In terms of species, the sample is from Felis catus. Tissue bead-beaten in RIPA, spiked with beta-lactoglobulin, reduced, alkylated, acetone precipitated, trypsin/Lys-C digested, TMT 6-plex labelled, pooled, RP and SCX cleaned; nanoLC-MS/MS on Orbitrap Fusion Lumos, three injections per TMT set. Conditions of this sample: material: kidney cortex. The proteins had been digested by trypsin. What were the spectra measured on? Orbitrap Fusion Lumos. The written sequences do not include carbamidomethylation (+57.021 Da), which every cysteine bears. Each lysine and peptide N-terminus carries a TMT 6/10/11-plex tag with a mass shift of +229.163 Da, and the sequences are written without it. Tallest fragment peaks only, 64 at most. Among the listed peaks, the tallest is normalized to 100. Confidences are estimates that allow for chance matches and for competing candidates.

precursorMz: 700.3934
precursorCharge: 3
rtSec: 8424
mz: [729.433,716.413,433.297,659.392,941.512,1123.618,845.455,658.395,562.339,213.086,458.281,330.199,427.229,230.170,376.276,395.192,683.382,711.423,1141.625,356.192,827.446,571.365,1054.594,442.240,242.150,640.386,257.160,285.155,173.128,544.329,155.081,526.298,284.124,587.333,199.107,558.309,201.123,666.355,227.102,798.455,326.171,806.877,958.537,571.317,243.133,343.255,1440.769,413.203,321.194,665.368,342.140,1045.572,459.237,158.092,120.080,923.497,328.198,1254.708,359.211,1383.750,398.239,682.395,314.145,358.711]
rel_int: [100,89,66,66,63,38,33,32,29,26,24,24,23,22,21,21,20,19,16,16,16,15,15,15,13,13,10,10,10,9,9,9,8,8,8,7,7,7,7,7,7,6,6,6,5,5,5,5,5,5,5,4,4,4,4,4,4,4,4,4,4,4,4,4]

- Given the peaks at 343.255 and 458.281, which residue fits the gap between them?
  The separation is 115.026, consistent with aspartate (D) at residue mass 115.027.

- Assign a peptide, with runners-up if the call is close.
  IDISAPDLSLEGPEGK
Match probability: 99%

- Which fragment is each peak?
  155.08 internal GP, 173.13 internal IS-CO, 199.11 internal PE-CO, 201.12 internal IS, 213.09 internal PD, 227.10 internal PE, 230.17 whole tag, 243.13 internal LE, 284.12 internal APD, 321.19 y4-H2O++, 326.17 internal PDL, 330.20 y4++, 343.26 b1+, 358.71 y5++, 376.28 y1+, 413.20 internal PDLS, 433.30 y2+, 458.28 b2+, 544.33 y3-H2O+, 562.34 y3+, 571.32 y9-NH3++, 571.37 b3+, 640.39 b4-H2O+, 658.40 b4+, 659.39 y4+, 711.42 b5-H2O+, 716.41 y5+, 729.43 b5+, 827.45 y6-H2O+, 845.46 y6+, 923.50 b7-H2O+, 941.51 b7+, 958.54 y7+, 1045.57 y8+, 1054.59 b8+, 1123.62 b9-H2O+, 1141.63 b9+, 1254.71 b10+, 1383.75 b11+, 1440.77 b12+

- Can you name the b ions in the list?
  b1, b2, b3, b4, b5, b7, b8, b9, b10, b11 and b12.

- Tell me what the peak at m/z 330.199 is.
  The signal at m/z 330.199 corresponds to y4++, namely the last 4 residues (PEGK), charge 2+.